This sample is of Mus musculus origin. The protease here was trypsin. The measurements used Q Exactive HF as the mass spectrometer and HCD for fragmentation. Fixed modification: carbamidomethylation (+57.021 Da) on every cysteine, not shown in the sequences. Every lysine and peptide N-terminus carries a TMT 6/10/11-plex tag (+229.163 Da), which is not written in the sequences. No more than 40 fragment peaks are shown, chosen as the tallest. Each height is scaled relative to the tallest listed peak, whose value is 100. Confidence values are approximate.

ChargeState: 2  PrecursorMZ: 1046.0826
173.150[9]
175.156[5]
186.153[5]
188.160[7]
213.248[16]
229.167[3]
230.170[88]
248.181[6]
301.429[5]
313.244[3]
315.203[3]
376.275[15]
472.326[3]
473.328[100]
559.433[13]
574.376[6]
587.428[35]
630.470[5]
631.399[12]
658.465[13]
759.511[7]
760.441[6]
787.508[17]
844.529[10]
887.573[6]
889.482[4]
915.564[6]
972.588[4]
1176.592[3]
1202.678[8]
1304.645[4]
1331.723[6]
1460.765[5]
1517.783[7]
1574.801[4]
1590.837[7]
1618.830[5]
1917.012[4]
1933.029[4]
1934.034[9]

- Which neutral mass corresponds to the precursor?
  2090.151 Da, the result of (m/z minus 1.00728) times 2.

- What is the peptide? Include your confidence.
  KAEGAGTEEEGTPK
P(correct): 99%

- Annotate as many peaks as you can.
  376.275 (y(1)), 473.328 (y(2)), 574.376 (y(3)), 631.399 (y(4)), 760.441 (y(5)), 889.482 (y(6)), 1176.592 (y(9)), 1304.645 (y(11)), 587.428 (b(1)), 658.465 (b(2)), 787.508 (b(3)), 844.529 (b(4)), 915.564 (b(5)), 972.588 (b(6)), 1202.678 (b(8)), 1331.723 (b(9)), 1460.765 (b(10)), 1517.783 (b(11)), 1618.830 (b(12)), 559.433 (a(1)), 630.470 (a(2)), 759.511 (a(3)), 887.573 (a(5)), 1590.837 (a(12)), 230.170 (tag ion)